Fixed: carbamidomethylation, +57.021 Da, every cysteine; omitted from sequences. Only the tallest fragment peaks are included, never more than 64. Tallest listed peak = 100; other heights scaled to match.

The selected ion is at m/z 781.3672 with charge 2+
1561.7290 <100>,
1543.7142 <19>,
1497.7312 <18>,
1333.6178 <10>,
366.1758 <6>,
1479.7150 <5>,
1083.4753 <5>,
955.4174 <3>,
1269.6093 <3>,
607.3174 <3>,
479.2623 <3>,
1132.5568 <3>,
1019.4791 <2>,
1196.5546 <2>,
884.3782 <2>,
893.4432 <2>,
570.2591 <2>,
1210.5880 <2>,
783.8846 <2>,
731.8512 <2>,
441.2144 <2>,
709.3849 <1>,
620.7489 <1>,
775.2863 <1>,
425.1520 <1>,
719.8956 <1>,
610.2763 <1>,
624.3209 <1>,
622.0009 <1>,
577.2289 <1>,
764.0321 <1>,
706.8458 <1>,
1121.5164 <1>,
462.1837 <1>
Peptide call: EVHIQAENAEFM(ox)K
Probability correct: 99%
Alternative assignments: none close
Mods: oxidation on M12 | Formula: C67H104N18O23S | Calculated mass: 1560.7242 Da | Organism: Mus musculus | Precursor neutral mass: 1560.720 Da | Order not fixed by the main ion series: E1-V2, E7-A9, F11-K13
Fragment annotation:
| m/z | ion |
|---|---|
| 441.21 | y3 |
| 570.26 | y4 |
| 884.38 | y7 |
| 955.42 | y8 |
| 1083.48 | y9 |
| 1196.55 | y10 |
| 1333.62 | y11 |
| 366.18 | b3 |
| 479.26 | b4 |
| 607.32 | b5 |
| 1121.52 | b10 |
| 1019.48 | y9-CH4SO |
| 1132.56 | y10-CH4SO |
| 1269.61 | y11-CH4SO |
| 1561.73 | parent |

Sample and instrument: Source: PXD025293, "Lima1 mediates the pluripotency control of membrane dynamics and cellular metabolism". The sample derives from Mus musculus. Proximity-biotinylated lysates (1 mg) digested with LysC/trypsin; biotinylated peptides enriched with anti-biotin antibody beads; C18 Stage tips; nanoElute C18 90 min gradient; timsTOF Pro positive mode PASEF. The protease here was trypsin. Mass spectrometer used: timsTOF Pro. Peaks come from MaxQuant's processed lists, in which most multiply charged fragments are given as 1+.